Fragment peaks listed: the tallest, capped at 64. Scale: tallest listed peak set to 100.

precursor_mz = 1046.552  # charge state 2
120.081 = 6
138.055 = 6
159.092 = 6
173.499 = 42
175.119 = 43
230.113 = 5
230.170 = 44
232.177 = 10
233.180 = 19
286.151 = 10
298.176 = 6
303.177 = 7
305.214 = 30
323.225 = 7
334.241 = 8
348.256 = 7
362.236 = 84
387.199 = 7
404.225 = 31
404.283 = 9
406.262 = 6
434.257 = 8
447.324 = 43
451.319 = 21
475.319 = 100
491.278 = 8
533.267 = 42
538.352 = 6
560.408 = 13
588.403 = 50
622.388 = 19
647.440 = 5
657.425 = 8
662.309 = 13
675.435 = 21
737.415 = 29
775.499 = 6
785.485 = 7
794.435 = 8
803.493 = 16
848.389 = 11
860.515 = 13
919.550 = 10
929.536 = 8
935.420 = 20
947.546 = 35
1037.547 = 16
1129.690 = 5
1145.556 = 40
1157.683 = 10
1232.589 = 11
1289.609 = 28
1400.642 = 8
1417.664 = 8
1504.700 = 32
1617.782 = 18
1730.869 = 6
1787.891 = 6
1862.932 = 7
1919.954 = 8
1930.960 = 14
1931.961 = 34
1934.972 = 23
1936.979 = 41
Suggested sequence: [TMTpro]-GLLSQGSPLSWEETQR
Estimated probability: 0.99
Runners-up: none in contention
Calculated mass: 2091.0921 Da | Explained intensity: 68% | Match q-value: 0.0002 | From protein: Glutamate--cysteine ligase catalytic subunit (Gclc, P19468) | Location: 2-17 | Species: Rattus norvegicus | Measured neutral mass: 2091.089 Da | Order not fixed by the main ion series: P8-L9
Marked peaks: 159.092 = imm W, 175.119 = y1, 230.113 = int(TQ), 286.151 = y2-NH3, 298.176 = int(SPL), 303.177 = y2, 305.214 = whole tag, 334.241 = a1, 362.236 = b1, 387.199 = y3-NH3, 404.225 = y3, 447.324 = a2, 475.319 = b2, 533.267 = y4, 560.408 = a3, 588.403 = b3, 647.440 = a4, 657.425 = b4-H2O, 662.309 = y5, 675.435 = b4, 775.499 = a5, 785.485 = b5-H2O, 803.493 = b5, 848.389 = y6, 860.515 = b6, 919.550 = a7, 929.536 = b7-H2O, 935.420 = y7, 947.546 = b7, 1037.547 = p-H2O^2, 1129.690 = a9, 1145.556 = y9, 1157.683 = b9, 1232.589 = y10, 1289.609 = y11, 1400.642 = y12-NH3, 1417.664 = y12, 1504.700 = y13, 1617.782 = y14, 1730.869 = y15

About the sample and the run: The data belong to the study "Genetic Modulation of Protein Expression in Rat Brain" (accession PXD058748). Sampled organism(s): Rattus norvegicus. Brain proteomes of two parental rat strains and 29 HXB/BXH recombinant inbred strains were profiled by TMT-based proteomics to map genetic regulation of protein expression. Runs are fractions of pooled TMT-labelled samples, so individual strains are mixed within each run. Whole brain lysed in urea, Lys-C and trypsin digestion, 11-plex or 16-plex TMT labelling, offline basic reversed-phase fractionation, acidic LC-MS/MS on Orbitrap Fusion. Sample conditions: material: whole brain. Proteolysis: trypsin. Setup: Orbitrap Fusion, HCD.